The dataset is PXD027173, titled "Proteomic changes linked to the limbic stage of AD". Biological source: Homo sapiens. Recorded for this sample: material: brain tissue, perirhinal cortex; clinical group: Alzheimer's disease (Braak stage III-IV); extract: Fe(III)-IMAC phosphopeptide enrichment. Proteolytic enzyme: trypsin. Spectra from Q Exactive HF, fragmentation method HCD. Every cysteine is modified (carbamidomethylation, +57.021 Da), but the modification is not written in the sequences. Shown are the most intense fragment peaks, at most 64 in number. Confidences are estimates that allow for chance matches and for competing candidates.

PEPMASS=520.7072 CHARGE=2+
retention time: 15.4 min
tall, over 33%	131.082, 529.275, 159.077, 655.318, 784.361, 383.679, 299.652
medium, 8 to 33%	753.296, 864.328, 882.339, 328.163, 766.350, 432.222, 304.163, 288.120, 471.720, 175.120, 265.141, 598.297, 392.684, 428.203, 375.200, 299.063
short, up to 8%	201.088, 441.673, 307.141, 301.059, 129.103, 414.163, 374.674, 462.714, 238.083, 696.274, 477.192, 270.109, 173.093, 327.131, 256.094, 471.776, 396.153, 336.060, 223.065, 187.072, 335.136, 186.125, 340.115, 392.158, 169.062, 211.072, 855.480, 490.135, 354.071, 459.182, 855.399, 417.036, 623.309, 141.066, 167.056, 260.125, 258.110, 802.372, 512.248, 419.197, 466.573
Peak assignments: 175.120 is y(1) +R, 304.163 is y(2) +E, 375.200 is y(3) +A, 432.222 is y(4) +G, 529.275 is y(5) +P, 265.141 is y(5)(2+), 696.274 is y(6) +S(+79.97), 753.296 is y(7) +G, 882.339 is y(8) +E, 441.673 is y(8)(2+), 477.192 is y(9)(2+) +A, 159.077 is b(2) +SA, 288.120 is b(3) +E, 512.248 is y(5)-17, 598.297 is y(6)-98, 299.652 is y(6)-98(2+), 655.318 is y(7)-98, 328.163 is y(7)-98(2+), 784.361 is y(8)-98, 864.328 is y(8)-18, 392.684 is y(8)-98(2+), 855.399 is y(9)-98, 428.203 is y(9)-98(2+), 141.066 is b(2)-18, 270.109 is b(3)-18, 327.131 is b(4)-18, 414.163 is b(5)-98, 131.082 is a(2), 260.125 is a(3), 471.720 is precursor-98(2+), 169.062 is internal EG-18, 173.093 is internal AE-28, 187.072 is internal EG, 201.088 is internal AE, 258.110 is internal AEG, 336.060 is internal EGS(+79.97)-18, 354.071 is internal EGS(+79.97)
Candidates:
- SAEGS(+79.97)PGAER (0.99)
Modified residues: phosphorylation on S5 | Monoisotopic mass: 1039.3972 Da | Intensity explained: 82% | From protein: A-kinase anchor protein 5 (AKAP5, P24588) | Order not fixed by the main ion series: none